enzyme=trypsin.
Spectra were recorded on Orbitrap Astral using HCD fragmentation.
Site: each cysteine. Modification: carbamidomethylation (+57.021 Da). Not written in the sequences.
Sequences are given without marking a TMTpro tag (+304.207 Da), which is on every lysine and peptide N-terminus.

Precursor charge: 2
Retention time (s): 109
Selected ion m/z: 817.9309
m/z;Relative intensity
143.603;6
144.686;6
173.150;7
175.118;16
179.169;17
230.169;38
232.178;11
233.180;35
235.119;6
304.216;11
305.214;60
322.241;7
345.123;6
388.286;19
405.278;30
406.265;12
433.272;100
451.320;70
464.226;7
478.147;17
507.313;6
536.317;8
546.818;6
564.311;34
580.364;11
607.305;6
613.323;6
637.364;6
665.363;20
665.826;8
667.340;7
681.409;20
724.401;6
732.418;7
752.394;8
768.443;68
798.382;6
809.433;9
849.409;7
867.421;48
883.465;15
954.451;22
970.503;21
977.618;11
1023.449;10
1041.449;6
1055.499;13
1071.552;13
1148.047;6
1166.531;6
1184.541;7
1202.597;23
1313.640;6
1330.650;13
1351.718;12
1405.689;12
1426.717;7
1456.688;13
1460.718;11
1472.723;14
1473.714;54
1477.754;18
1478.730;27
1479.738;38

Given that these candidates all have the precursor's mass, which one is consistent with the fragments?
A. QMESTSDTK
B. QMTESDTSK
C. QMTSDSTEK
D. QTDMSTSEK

Result: C, QMTSDSTEK. The number of matched b and y ions is 6 for A, 8 for B, 16 for C and 8 for D.

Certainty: confident
Interpreted peaks:
m/z 433.272: b1
m/z 451.320: y1
m/z 768.443: y4
m/z 305.214: cleaved tag
m/z 867.421: b5
m/z 564.311: b2
m/z 405.278: a1
m/z 1202.597: y8
m/z 954.451: b6
m/z 970.503: y6
m/z 681.409: y3
m/z 665.363: b3
m/z 883.465: y5
m/z 1071.552: y7
m/z 1055.499: b7
m/z 580.364: y2
m/z 752.394: b4
m/z 536.317: a2
m/z 1184.541: b8
m/z 849.409: b5-H2O
m/z 637.364: a3
m/z 724.401: a4
m/z 1166.531: b8-H2O